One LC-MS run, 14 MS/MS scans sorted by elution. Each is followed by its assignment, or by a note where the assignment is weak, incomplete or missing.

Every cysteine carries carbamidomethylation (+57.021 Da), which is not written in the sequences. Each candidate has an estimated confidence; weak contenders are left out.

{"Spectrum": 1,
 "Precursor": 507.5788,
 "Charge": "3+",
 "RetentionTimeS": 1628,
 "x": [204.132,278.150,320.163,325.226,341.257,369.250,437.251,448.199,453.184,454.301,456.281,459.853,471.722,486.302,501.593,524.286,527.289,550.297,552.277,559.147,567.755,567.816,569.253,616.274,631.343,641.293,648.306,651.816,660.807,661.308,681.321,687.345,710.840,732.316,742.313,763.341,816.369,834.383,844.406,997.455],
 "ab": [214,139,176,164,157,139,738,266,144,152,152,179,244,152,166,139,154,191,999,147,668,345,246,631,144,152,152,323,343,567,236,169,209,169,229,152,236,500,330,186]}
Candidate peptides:
- TVSVHYEGSLEN[Deamidated]GK (0.85)
- anything else (0.15)
Modifications: deamidation on N12
Peak labels:
- y10 2+, 567.755
- y8, 834.383
- y12 2+, 660.807
- y4, 448.199
- b9-H2O 2+, 471.722
- y8-H2O, 816.369
- y2, 204.132
- y9, 997.455
- b6, 687.345
- b5, 524.286

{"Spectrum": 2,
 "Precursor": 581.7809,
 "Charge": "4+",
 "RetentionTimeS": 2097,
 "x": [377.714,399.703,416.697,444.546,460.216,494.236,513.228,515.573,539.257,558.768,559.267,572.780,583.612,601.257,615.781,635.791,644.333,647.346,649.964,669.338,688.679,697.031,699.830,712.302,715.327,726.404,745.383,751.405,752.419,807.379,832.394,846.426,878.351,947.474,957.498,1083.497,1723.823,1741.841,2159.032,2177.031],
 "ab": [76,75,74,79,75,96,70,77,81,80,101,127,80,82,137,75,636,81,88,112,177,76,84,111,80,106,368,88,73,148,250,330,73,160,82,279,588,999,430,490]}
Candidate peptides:
- FN[Deamidated]GGRPSVYHNFTTTPNNTAK (0.85)
- anything else (0.15)
Modifications: deamidation on N2; Protein: DUF4302 domain-containing protein (SAMN05444388_11094, A0A1M5SQK9); Protein positions: 360-380; Taxon: Flavobacterium johnsoniae
Peak labels:
- y6, 644.333
- y20, 2177.031
- y20-H2O, 2159.032
- y7, 745.383
- y8, 846.426
- y9, 947.474
- b11 2+, 615.781
- b10 2+ iso1, 559.267
- y10-NH3 2+, 539.257
- b10 2+, 558.768

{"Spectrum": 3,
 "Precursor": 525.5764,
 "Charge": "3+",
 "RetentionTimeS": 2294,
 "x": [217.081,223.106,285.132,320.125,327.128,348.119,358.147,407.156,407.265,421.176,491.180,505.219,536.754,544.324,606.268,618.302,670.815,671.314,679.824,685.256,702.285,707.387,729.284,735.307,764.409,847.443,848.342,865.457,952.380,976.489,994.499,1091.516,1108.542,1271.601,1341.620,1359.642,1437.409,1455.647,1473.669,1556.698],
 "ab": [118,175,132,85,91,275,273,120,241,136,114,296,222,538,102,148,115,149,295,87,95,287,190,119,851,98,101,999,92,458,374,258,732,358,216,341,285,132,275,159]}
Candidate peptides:
- TDSYNETGYHFIK (0.99)
Modifications: none; Protein: Starch-binding associating with outer membrane (SAMN05444388_101373, A0A1M5GES7); Protein positions: 373-385; Taxon: Flavobacterium johnsoniae
Peak labels:
- y7, 865.457
- y6, 764.409
- y9, 1108.542
- y4, 544.324
- y8-H2O, 976.489
- y8, 994.499
- y10, 1271.601
- int GYHF, 505.219
- y11 2+, 679.824
- y5, 707.387
- y12, 1473.669
- y9-NH3, 1091.516
- y3, 407.265
- y11-NH3, 1341.620
- y11-NH3 2+, 671.314
- int HF, 285.132
- y12-H2O, 1455.647
- int YNE, 407.156
- b2, 217.081
- y11-H2O 2+, 670.815
- y7-H2O, 847.443

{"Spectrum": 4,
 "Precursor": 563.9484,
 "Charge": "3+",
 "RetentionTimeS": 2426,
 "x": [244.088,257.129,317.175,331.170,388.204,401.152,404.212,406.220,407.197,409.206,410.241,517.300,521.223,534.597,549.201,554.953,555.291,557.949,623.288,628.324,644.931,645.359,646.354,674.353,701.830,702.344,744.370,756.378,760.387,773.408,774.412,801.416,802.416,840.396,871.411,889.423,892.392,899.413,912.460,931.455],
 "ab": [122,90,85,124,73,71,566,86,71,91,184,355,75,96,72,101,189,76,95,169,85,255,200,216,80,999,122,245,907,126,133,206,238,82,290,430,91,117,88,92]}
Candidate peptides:
- [Glu->pyro-Glu]-ELGKYEVEDQIDAAK (0.60)
- anything else (0.40)
Peak labels:
- b6, 702.344
- y7, 760.387
- y4, 404.212
- y8, 889.423
- y5, 517.300
- y8-H2O, 871.411
- y6, 645.359
- a6, 674.353
- b7, 801.416
- b5-H2O, 555.291
- b4, 410.241
- y6-NH3, 628.324
- b8-H2O, 912.460
- precursor-H2O 3+, 557.949
- int YEVE, 521.223

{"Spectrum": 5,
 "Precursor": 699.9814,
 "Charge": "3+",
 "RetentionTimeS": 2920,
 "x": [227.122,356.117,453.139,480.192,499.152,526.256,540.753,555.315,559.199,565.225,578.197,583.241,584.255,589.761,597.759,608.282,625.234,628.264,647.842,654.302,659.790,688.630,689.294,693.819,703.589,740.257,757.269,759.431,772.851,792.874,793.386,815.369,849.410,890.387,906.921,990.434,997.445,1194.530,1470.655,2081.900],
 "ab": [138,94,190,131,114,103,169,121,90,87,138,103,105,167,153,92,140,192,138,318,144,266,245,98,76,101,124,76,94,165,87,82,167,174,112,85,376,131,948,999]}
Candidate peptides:
- DGNNNLYINHQFNYEN[Deamidated]K (0.60)
- DGNNNLYINHQFN[Deamidated]YENK (0.15)
- anything else (0.25)
Too few site-determining ions to place the modification firmly.
Peak labels (best match):
- y11, 1470.655
- y10 2+, 654.302
- b6, 628.264
- y13 2+, 849.410
- y9 2+, 597.759
- y9, 1194.530
- b13 2+, 772.851
- y6, 815.369

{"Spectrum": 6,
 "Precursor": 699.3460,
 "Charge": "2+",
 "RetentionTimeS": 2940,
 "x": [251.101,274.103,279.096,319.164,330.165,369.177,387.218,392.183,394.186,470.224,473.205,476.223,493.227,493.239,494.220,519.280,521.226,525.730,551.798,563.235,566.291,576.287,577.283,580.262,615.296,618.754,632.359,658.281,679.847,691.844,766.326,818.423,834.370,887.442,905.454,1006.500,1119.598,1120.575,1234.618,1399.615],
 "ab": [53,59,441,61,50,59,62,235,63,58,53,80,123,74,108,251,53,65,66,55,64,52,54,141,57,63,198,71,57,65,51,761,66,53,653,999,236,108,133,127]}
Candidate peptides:
- YDITSGEITVDGK (0.99)
Modifications: none
Peak labels:
- y10, 1006.500
- y8, 818.423
- y9, 905.454
- b2, 279.096
- y5, 519.280
- y11, 1119.598
- b3, 392.183
- y6, 632.359
- b5, 580.262
- y12, 1234.618
- b4, 493.227
- y3, 319.164
- int SGE, 274.103
- y9-H2O, 887.442
- a2, 251.101
- b7, 766.326
- int DIT, 330.165

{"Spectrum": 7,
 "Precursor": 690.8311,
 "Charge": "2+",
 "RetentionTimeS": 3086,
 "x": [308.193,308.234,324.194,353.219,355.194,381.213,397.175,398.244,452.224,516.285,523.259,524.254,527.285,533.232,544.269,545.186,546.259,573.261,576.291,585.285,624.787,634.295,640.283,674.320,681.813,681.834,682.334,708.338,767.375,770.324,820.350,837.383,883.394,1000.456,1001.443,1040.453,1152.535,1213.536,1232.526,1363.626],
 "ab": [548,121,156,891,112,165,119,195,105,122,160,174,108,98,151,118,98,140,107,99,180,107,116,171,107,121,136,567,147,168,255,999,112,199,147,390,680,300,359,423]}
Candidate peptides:
- LN[Ammonia-loss]LGYENANSFR (0.55)
- anything else (0.45)
Peak labels:
- y7, 837.383
- a4, 353.219
- y10-H2O, 1152.535
- y6, 708.338
- y9-NH3, 1040.453
- y7-NH3, 820.350
- y8, 1000.456
- b7-NH3, 770.324
- b4, 381.213
- y4, 523.259
- b3, 324.194
- b5, 544.269
- precursor-H2O 2+ iso1, 682.334
- a5, 516.285
- precursor-H2O 2+, 681.834
- y5-H2O, 576.291
- y11 2+, 634.295

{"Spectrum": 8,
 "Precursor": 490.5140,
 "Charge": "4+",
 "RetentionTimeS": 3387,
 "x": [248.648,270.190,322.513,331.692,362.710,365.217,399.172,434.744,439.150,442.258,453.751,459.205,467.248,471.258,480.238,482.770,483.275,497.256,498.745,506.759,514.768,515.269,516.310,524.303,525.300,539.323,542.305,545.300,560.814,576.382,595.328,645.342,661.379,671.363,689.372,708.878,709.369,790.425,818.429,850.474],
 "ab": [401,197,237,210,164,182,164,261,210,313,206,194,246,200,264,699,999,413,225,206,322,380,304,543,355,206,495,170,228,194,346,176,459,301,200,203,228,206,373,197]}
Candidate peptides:
- RVGGATFQIPM[Oxidation]QIRPDR as its M+1 isotope (0.20)
- RVGGATFQ[Deamidated]IPM[Oxidation]QIRPDR (0.20)
- anything else (0.60)
A deamidated peptide is hard to tell from a heavier isotope of the unmodified one.
Peak labels (best match):
- y8-CH4SO 2+ iso1, 483.275
- y8-CH4SO 2+, 482.770
- b6-H2O, 524.303
- b6, 542.305
- a7, 661.379
- y8 2+ iso1, 515.269
- y8 2+, 514.768
- b7-H2O, 671.363
- y11 2+, 708.878
- b7, 689.372

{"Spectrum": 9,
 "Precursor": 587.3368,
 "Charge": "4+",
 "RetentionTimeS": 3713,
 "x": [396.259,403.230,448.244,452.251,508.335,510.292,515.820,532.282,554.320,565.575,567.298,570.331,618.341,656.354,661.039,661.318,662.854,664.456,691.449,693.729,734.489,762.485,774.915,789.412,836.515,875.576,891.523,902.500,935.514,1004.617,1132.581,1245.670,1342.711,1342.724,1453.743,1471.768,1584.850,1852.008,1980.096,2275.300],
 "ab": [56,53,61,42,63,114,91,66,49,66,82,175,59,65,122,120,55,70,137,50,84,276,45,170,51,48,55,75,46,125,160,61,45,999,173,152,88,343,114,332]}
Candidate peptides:
- APVVKPAVIEPITEIKEENAAK (0.99)
Modifications: none; Protein: Uncharacterized protein (SAMN05444388_102164, A0A1M5ILU5); Protein positions: 93-114; Taxon: Flavobacterium johnsoniae
Peak labels:
- y12, 1342.724
- y17, 1852.008
- y21, 2275.300
- b8, 762.485
- y13-H2O, 1453.743
- y7, 789.412
- y10, 1132.581
- y13, 1471.768
- b10, 1004.617
- y6, 661.318
- int PAVIE, 510.292
- y18, 1980.096
- y14, 1584.850
- a8, 734.489
- y8, 902.500
- y5, 532.282
- y11, 1245.670
- y12 3+, 448.244
- int VKPA, 396.259
- y12-H2O 2+, 662.854
- y4, 403.230
- y19 3+, 693.729
- int PITEI, 554.320
- b9, 875.576

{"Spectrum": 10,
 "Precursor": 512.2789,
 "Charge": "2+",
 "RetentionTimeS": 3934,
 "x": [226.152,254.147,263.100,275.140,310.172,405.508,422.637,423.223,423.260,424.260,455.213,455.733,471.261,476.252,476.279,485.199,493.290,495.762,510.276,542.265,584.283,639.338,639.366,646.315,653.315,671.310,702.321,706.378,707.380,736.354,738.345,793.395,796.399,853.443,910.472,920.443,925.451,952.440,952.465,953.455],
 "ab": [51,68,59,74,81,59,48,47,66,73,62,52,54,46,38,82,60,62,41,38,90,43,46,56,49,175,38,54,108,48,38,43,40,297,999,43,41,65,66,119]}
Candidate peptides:
- IGFDVS[Dehydrated]LYK (0.50)
- IGFD[Dehydrated]VSLYK (0.35)
Too few site-determining ions to place the modification firmly.
Protein: SusC-like TonB-dependent receptor (Fjoh_0403, A5FMY7); Protein positions: 758-766; Taxon: Flavobacterium johnsoniae
Peak labels (best match):
- y8, 910.472
- y7, 853.443
- y2, 310.172
- y3, 423.260
- int FD, 263.100
- y6, 706.378
- y8 2+, 455.733

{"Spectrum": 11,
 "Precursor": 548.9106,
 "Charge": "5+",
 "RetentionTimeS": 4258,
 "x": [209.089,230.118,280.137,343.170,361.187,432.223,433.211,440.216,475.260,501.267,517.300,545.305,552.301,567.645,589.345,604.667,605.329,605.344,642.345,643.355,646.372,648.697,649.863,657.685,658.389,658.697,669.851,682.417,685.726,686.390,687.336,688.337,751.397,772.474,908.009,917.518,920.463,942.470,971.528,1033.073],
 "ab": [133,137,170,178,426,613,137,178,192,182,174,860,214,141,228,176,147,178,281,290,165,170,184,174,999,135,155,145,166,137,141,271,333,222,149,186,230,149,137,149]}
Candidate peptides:
- IEIKPQVDKYNIN[Deamidated]GKDIIILAEGR (0.40)
- IEIKPQVDKYN[Deamidated]INGKDIIILAEGR (0.10)
- IEIKPQ[Deamidated]VDKYNINGKDIIILAEGR (0.05)
- anything else (0.45)
Too few site-determining ions to place the modification firmly.
Peak labels (best match):
- y6, 658.389
- y5, 545.305
- y4, 432.223
- y3, 361.187
- b16-NH3 2+, 920.463
- y3-H2O, 343.170
- int PQVD, 440.216
- b9-H2O 2+, 517.300
- b18-H2O 2+, 1033.073

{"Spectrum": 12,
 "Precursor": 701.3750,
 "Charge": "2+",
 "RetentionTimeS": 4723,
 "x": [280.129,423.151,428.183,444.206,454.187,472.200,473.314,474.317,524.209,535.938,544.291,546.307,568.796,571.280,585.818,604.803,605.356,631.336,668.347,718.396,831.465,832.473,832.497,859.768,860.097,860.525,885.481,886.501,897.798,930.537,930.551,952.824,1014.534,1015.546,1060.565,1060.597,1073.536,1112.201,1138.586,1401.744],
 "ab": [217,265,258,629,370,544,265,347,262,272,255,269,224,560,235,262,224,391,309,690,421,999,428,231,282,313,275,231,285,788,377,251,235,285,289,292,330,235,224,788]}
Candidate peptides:
- NN[Deamidated]LEVLNMLNVK (0.35)
- N[Deamidated]NLEVLNMLNVK (0.15)
- anything else (0.50)
Too few site-determining ions to place the modification firmly.
Peak labels (best match):
- precursor, 1401.744
- y6, 718.396
- b5, 571.280
- b4, 472.200
- y7, 831.465
- y8, 930.551
- b4-H2O, 454.187
- y4, 473.314
- b10-H2O, 1138.586

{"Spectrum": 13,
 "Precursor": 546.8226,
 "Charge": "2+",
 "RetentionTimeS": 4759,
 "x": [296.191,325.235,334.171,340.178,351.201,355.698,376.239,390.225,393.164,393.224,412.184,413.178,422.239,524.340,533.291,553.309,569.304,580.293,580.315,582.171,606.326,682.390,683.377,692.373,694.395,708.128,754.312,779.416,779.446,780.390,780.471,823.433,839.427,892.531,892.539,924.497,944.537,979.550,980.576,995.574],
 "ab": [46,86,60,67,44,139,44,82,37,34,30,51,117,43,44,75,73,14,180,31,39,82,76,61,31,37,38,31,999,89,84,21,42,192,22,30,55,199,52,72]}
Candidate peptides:
- LSLPIFAGFK (0.75)
- LSLPLFAGFK (0.20)
The sequence fits with Ile and with Leu.
Peak labels (best match):
- y7, 779.446
- y9, 979.550
- y8, 892.531
- y4, 422.239
- y7 2+, 390.225
- y6, 682.390
- y5, 569.304
- y3-NH3, 334.171
- b3-H2O, 296.191
- y3, 351.201
- b5, 524.340

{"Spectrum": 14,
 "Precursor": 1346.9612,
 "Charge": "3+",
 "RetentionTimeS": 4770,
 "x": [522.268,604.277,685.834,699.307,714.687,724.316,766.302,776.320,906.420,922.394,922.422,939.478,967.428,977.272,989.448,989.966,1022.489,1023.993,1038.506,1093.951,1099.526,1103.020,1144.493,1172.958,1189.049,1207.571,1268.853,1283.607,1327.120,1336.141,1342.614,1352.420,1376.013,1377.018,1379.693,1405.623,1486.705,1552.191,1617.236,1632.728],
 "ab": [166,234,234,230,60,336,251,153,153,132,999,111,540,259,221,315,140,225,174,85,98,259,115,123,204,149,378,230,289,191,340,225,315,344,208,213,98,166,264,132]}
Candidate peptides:
- VEPFTSFEQYGTVYSVGTIDGVEYYGN[Deamidated]IPTDSNNFK (0.45)
- VEPFTSFEQYGTVYSVGTIDGVEYYGNIPTDSNNFK as its M+1 isotope (0.10)
- anything else (0.45)
A deamidated peptide is hard to tell from a heavier isotope of the unmodified one.
Peak labels (best match):
- y8, 922.422
- y17 2+, 967.428
- y6, 724.316
- y24 2+, 1327.120
- y20 2+, 1103.020
- y11 2+, 604.277
- y4, 522.268
- y11, 1207.571

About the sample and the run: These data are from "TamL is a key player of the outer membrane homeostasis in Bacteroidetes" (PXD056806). Organism(s): Flavobacterium johnsoniae. Sample conditions: medium: CYE medium. Enzymatic digestion was performed using trypsin. MS used: timsTOF Pro.